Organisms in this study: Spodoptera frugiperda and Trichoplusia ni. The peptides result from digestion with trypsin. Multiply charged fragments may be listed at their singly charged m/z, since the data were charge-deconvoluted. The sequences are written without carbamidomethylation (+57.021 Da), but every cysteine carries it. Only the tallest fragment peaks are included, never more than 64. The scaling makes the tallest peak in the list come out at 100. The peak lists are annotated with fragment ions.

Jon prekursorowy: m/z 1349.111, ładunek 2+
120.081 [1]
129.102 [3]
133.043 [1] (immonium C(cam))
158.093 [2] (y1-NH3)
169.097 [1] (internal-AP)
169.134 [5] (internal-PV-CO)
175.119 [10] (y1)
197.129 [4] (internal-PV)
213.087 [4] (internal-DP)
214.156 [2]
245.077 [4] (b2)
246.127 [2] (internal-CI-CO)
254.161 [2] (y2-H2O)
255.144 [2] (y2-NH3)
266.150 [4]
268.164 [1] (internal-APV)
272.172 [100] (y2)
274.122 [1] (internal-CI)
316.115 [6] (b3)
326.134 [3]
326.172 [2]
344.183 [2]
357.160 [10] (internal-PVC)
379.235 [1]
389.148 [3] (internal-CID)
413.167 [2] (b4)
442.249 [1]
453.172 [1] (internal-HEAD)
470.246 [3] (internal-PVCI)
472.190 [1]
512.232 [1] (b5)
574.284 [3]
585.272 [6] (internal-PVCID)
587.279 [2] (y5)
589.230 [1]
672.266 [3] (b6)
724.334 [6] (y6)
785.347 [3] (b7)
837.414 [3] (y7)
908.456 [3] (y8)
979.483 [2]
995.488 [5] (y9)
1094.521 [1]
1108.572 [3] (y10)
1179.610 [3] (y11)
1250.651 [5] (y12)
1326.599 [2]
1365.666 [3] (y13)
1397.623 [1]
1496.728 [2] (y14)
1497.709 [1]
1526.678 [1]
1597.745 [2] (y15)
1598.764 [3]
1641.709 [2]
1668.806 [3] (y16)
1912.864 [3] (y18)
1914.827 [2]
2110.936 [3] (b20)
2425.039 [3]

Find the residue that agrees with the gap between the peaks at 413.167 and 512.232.
A residue mass of 99.068, that of valine (V), matches the observed gap of 99.065.

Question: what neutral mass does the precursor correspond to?
2696.207 Da, where the mass equals 2 times (m/z − 1.00728).

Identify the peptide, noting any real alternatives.
DEAPVCIDEATMDAALSALHEADPR
Match probability: 99%
Lower-ranked matches: none close

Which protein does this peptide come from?
Signal transducing adapter molecule 1 (LOC118273569, A0A9R0DAV7, Spodoptera frugiperda), residues 283 to 307; it is shared, with other genes numbering 1.

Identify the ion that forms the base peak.
The ion at m/z 272.172 is y2, corresponding to the last 2 residues (PR), charge 1+.

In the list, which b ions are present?
b2, b3, b4, b5, b6, b7 and b20.